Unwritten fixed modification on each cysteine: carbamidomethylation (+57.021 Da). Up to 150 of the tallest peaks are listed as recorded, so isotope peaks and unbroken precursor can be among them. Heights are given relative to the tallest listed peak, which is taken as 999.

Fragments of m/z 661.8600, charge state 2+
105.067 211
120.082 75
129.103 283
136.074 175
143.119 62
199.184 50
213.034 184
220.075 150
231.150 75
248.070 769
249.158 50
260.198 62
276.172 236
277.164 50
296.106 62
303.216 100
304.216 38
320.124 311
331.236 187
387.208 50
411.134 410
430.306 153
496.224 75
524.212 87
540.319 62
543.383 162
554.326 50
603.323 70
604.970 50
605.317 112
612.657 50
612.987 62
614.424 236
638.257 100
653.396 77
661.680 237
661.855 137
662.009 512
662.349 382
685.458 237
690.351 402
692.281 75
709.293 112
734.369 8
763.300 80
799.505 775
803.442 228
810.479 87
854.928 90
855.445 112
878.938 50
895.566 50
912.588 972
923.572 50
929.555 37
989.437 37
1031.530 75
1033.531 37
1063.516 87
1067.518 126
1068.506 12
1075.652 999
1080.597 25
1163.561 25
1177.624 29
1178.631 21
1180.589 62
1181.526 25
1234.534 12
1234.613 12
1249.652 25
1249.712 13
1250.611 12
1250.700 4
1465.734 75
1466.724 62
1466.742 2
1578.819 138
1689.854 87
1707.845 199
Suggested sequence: SCYLNAALVALK - very high, 99%
Mods: only the fixed ones
Molecular formula: C59H99N15O17S
Calculated monoisotopic mass: 1321.7064 Da
Precursor mass error: -0.7 ppm
Cleavages seen: 9 of 11
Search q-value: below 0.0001
What each peak is: 260.198 y2, 331.236 y3, 430.306 y4, 543.383 y5, 614.424 y6, 685.458 y7, 799.505 y8, 912.588 y9, 1075.652 y10, 248.070 b2, 411.134 b3, 524.212 b4, 638.257 b5, 709.293 b6, 1063.516 b10, 129.103 y1-18, 895.566 y9-17, 692.281 b6-17, 763.300 b7-17, 220.075 a2, 496.224 a4, 136.074 imm. Y
Likely also present: FKEISEAFDILSNADKR/3 at m/z 661.68, with 276.172 b2, 303.216 y2, 603.323 y5, 690.351 y6, 734.369 b6, 803.442 y7, 1180.589 b10, 1249.652 y11, 1465.734 y13, 1578.819 y14, 1707.845 y15

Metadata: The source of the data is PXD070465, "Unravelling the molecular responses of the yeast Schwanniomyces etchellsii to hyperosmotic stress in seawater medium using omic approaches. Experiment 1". The proteins underwent trypsin digestion. Instrument = TripleTOF 6600+.